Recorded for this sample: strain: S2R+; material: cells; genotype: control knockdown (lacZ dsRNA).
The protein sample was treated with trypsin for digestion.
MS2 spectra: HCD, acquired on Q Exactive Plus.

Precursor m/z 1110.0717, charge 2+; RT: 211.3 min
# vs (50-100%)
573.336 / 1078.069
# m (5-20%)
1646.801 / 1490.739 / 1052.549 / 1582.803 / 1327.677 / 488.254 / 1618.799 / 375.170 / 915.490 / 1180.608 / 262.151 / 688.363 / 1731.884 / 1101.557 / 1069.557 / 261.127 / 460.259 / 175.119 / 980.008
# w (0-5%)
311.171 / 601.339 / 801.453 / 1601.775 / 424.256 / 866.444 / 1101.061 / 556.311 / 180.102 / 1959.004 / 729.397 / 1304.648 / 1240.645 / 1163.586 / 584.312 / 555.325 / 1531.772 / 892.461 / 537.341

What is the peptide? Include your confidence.
IM(+15.99)NLLQYFQHNLDPTISR (99%)

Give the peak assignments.
m/z 175.12: y1
m/z 261.13: b2
m/z 262.15: y2
m/z 311.17: b3-CH4SO
m/z 375.17: b3
m/z 424.26: b4-CH4SO
m/z 460.26: a4
m/z 488.25: b4
m/z 537.34: b5-CH4SO
m/z 555.33: y5-H2O
m/z 556.31: y5-NH3
m/z 573.34: y5
m/z 584.31: b5-NH3
m/z 601.34: b5
m/z 688.36: y6
m/z 729.40: b6
m/z 801.45: y7
m/z 866.44: y14++
m/z 892.46: b7
m/z 915.49: y8
m/z 980.01: y16++
m/z 1052.55: y9
m/z 1078.07: p-CH4SO++
m/z 1101.06: p-H2O++
m/z 1101.56: p-NH3++
m/z 1163.59: y10-NH3
m/z 1180.61: y10
m/z 1240.65: b10-CH4SO
m/z 1304.65: b10
m/z 1327.68: y11
m/z 1490.74: y12
m/z 1531.77: b12
m/z 1582.80: b13-CH4SO
m/z 1601.78: y13-NH3
m/z 1618.80: y13
m/z 1646.80: b13
m/z 1731.88: y14
m/z 1959.00: y16

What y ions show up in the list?
y1, y2, y5, y6, y7, y8, y9, y10, y11, y12, y13, y14 and y16.

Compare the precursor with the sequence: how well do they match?
Compared with the calculated m/z (1110.0675), the error amounts to +3.8 ppm.

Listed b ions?
b2, b3, b4, b5, b6, b7, b10, b12 and b13.

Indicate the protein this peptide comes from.
Protein argonaute-2 (AGO2, Q9VUQ5), residues 748 to 765 (shared; other genes: 1).